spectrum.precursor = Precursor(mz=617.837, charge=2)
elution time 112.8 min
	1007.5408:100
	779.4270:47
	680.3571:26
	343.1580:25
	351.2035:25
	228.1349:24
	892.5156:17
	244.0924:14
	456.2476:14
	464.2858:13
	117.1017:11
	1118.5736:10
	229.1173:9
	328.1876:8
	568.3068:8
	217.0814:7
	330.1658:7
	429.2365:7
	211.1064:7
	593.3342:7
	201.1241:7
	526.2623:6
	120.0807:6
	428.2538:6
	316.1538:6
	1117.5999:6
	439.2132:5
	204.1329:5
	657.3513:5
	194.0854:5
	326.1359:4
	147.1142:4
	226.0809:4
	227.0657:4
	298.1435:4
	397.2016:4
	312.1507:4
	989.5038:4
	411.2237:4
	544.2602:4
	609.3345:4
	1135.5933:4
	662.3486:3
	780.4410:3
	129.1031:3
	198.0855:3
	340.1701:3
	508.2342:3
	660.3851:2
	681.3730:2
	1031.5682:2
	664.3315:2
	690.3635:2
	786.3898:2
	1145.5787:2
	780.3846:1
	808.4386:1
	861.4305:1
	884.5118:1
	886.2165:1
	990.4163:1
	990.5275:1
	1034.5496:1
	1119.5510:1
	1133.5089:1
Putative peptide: VQDIVSEIFGK (0.99)
Mods: none
Elemental formula: C56H91N13O18
Explained intensity: 81%
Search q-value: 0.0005
What each peak is:
120.0807  imm F
129.1031  y1-H2O+
147.1142  y1+
201.1241  DI-CO internal
204.1329  y2+
211.1064  b2-NH3+
217.0814  SE internal
228.1349  b2+
229.1173  DI internal
244.0924  QD internal
326.1359  b3-NH3+
328.1876  DIV internal
330.1658  SEI internal
343.1580  b3+
351.2035  y3+
428.2538  a4+
429.2365  IVSE internal
439.2132  b4-NH3+
456.2476  b4+
464.2858  y4+
568.3068  y10++
593.3342  y5+
609.3345  precursor-NH3++
662.3486  y6-H2O+
680.3571  y6+
779.4270  y7+
892.5156  y8+
990.5275  y9-NH3+
1007.5408  y9+
1117.5999  y10-H2O+
1118.5736  y10-NH3+
1135.5933  y10+

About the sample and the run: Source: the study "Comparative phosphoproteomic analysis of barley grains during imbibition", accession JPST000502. Sample conditions: organism: Hordeum vulgare; strain: Golden Promise; material: embryo; extract: phosphopeptide enrichment (HAMMOC, titania). Proteins were proteolysed with trypsin. The instrument in this experiment was TripleTOF 5600.